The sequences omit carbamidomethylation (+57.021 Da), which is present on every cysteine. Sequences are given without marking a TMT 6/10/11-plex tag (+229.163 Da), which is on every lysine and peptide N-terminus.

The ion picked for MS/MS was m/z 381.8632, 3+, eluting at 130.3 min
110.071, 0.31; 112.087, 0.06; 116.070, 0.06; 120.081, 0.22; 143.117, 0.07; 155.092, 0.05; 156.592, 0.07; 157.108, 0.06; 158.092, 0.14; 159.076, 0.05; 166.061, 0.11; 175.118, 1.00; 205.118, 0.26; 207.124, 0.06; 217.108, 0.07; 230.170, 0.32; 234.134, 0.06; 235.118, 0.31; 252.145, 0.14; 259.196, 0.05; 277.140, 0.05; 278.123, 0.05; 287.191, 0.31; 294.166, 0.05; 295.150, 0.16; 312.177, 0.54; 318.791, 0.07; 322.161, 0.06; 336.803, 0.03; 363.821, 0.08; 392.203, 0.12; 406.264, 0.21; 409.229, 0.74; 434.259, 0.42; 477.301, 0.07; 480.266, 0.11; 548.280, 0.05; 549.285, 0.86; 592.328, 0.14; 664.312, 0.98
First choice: GFDDAPHR
How sure: 99%
Modified residues: only the fixed ones
Elemental formula: C47[13C]4H75N14[15N]O15
Monoisotopic mass: 1142.5672 Da
Mass error: +0.5 ppm
Intensity explained: 86%
Cleavages seen: 7 of 7
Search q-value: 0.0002
Matched peaks: 110.071 is immonium H, 112.087 is immonium R-17, 120.081 is immonium F, 156.592 is y2^2+, 157.108 is y1-18, 158.092 is y1-17, 175.118 is y1, 205.118 is y3^2+, 207.124 is internal-PH-28, 230.170 is whole tag, 235.118 is internal-PH, 259.196 is a1, 287.191 is b1, 294.166 is y2-18, 295.150 is y2-17, 312.177 is y2, 392.203 is y3-17, 406.264 is a2, 409.229 is y3, 434.259 is b2, 480.266 is y4, 549.285 is b3, 664.312 is b4

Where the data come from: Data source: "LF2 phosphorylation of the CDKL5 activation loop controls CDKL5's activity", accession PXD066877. The biological source of the sample is Chlamydomonas reinhardtii. Experimental condition: method: TMT 6-plex, Q Exactive Plus. enzyme=trypsin. The spectra were recorded with HCD fragmentation.